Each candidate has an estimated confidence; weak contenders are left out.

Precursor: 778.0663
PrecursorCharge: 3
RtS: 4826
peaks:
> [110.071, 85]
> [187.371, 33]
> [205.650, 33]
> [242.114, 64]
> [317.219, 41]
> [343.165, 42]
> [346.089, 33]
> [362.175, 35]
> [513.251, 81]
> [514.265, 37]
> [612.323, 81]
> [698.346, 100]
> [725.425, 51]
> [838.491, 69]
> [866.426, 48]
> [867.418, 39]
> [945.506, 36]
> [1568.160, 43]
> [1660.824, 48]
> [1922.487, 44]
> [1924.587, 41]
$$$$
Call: SLERPDPALDDDAVLLVGHGSR
How sure: very likely
Alternative assignments: -
Modifications: none; Calculated monoisotopic mass: 2331.1819 Da; Precursor error: -2.1 ppm; Share of listed intensity explained: 49%; Bonds covered: 5 of 21; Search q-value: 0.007; Measured neutral mass: 2331.177 Da; Order taken from the database: S1-D6, P7-A8, L9-V14, G18-R22
What each peak is:
y5	513.251
y6	612.323
y8	838.491
b6	698.346
b8	866.426
int. DDD	346.089
Imm-H	110.071
b8 isotope	867.418

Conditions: Biological source: Haloferax volcanii. The study maps the protein-protein interaction network of archaeal translation initiation factors and RNA polymerase subunits in Haloferax volcanii. N-terminally His6-tagged baits were overproduced in deletion or wild-type strains, affinity isolated under high salt, and co-isolated proteins identified by LC-MS/MS, with DHFR-overproducing and empty-vector strains as negative controls, in three biological replicates. Sample details: material: cytoplasmic extract, nickel affinity eluate; extract: His6-tag co-affinity isolation, tryptic digest. Enzyme: trypsin. The spectra come from LTQ Orbitrap Velos, and fragmentation was by HCD.